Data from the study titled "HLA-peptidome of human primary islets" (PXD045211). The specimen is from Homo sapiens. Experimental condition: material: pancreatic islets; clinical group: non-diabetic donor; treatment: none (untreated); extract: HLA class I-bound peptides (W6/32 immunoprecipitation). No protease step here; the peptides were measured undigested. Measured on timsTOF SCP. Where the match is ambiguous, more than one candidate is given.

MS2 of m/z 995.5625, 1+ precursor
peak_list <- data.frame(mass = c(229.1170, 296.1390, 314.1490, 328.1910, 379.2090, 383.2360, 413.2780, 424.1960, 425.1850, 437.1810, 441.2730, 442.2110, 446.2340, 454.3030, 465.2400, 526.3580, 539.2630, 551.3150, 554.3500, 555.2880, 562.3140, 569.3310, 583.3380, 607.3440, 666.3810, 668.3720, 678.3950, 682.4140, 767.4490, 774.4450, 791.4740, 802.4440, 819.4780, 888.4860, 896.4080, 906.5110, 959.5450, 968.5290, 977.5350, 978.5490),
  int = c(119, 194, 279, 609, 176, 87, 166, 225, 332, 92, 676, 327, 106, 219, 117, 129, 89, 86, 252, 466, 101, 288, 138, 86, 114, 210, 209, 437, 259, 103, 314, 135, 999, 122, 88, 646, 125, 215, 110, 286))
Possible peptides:
- VEVILQHSA (99%)
Modifications: none
Chemical formula: C44H74N12O14
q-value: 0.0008
Protein match: Laminin subunit beta-1 (LAMB1, P07942)
Position in protein: 1557-1565
Observed mass: 994.555 Da
Order not fixed by the main ion series: V1-E2
Fragment annotation: y3 314.15, y4 442.21, y5 555.29, y6 668.37, y7 767.45, b2 229.12, b3 328.19, b4 441.27, b5 554.35, b6 682.41, b7 819.48, b8 906.51, y3-H2O 296.14, y4-H2O 424.20, y4-NH3 425.19, b7-NH3 802.44, b8-H2O 888.49, a4 413.28, a5 526.36, a7 791.47, prec-H2O 977.54, prec-NH3 978.55, int LQH 379.21, int VILQ 454.30